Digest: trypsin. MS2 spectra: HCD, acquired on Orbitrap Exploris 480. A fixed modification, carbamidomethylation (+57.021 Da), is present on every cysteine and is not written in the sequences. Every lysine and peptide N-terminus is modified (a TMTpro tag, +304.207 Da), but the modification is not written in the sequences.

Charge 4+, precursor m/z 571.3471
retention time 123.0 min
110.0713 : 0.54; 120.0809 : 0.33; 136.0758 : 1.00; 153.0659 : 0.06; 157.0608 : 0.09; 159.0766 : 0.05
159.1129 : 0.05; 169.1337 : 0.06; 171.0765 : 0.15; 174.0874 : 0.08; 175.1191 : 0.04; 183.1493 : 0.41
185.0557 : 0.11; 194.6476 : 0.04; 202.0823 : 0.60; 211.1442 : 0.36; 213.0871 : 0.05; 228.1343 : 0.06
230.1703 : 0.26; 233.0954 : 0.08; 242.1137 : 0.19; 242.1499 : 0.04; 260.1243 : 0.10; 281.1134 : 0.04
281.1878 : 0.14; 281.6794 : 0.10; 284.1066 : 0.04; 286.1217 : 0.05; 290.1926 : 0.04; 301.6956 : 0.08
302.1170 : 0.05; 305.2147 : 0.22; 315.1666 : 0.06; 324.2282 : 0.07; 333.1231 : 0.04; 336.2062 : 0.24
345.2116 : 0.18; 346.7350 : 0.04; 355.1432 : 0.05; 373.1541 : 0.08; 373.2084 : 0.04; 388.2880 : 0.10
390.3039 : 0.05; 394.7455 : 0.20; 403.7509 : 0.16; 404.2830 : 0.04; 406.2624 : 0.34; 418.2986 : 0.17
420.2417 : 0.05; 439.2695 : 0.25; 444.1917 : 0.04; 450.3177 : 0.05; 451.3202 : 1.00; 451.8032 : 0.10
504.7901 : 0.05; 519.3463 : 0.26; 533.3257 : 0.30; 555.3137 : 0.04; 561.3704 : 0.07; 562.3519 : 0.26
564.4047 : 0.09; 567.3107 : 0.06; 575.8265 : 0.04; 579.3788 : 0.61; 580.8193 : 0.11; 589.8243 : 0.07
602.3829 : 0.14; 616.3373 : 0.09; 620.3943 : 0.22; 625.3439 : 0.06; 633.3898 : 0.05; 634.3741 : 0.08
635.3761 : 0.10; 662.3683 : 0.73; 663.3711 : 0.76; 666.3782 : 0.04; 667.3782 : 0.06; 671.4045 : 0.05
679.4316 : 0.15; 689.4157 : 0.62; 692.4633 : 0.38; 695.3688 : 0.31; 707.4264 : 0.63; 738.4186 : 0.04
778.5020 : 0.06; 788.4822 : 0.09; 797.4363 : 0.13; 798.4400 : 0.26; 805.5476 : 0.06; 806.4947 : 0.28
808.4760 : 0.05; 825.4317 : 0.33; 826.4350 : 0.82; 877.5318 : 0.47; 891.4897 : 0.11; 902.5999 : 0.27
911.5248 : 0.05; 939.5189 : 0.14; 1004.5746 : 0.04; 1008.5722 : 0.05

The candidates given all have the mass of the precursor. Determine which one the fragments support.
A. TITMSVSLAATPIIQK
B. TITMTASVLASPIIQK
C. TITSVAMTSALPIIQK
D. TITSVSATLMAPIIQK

Option C.

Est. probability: 0.99
Peak annotations: [(242.11, "internal-TSA-H2O"), (260.12, "internal-TSA"), (281.68, "y2-NH3++"), (290.19, "y2++"), (305.21, "whole tag"), (324.23, "internal-LPI"), (346.74, "y3++"), (373.21, "internal-TSAL"), (406.26, "b1"), (451.32, "y1"), (451.80, "y5++"), (519.35, "b2"), (561.37, "y2-H2O"), (562.35, "y2-NH3"), (579.38, "y2"), (602.38, "b3-H2O"), (620.39, "b3"), (679.43, "a4"), (689.42, "b4-H2O"), (692.46, "y3"), (707.43, "b4"), (778.50, "a5"), (788.48, "y12++"), (805.55, "y4"), (806.49, "b5"), (877.53, "b6"), (902.60, "y5"), (1008.57, "b7")]